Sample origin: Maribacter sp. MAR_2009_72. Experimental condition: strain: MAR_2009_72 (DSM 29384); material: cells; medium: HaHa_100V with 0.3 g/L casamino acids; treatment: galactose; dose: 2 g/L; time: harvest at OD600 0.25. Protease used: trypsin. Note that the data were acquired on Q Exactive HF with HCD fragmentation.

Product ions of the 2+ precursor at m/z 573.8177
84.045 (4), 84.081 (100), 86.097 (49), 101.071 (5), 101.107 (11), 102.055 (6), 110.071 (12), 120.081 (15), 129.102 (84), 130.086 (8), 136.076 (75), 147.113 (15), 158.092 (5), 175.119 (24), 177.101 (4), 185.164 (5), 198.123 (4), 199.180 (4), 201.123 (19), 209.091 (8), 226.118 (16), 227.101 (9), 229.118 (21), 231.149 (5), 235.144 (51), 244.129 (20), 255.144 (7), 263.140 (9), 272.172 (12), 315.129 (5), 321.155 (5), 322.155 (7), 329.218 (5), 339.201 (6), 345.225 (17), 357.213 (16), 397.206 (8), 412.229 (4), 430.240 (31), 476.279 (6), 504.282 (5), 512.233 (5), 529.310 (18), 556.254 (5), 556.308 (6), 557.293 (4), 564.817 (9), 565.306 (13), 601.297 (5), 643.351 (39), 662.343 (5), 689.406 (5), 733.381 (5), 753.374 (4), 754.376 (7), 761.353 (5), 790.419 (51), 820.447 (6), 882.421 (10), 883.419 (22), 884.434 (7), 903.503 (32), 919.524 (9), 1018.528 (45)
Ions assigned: 175.119 (y1); 272.172 (y2); 430.240 (y4); 529.310 (y5); 643.351 (y6); 790.419 (y7); 903.503 (y8); 1018.528 (y9); 244.129 (b2); 357.213 (b3); 504.282 (b4); 158.092 (y1-NH3); 255.144 (y2-NH3); 412.229 (y4-H2O); 226.118 (b2-H2O); 227.101 (b2-NH3); 339.201 (b3-H2O); 601.297 (b5-NH3); 101.107 (a1); 329.218 (a3); 565.306 (prec-NH3(2+)); 201.123 (DI-CO internal); 229.118 (DI internal); 84.081 (Imm-K-NH3); 86.097 (Imm-L/I); 120.081 (Imm-F)
Top hit: KDIFNVGTPR
P(correct): 99%
Lower-ranked matches: none
Modifications: none | Formula: C51H83N15O15 | Calculated monoisotopic mass: 1145.6193 Da | Matched intensity: 56% | Backbone bonds with an ion: 8 of 9 | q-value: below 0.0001
Likely co-fragmented peptide: YVELQDSYK/2 at m/z 572.78, with 147.113 (y1); 263.140 (b2); 397.206 (y3); 512.233 (y4); 753.374 (y6); 882.421 (y7)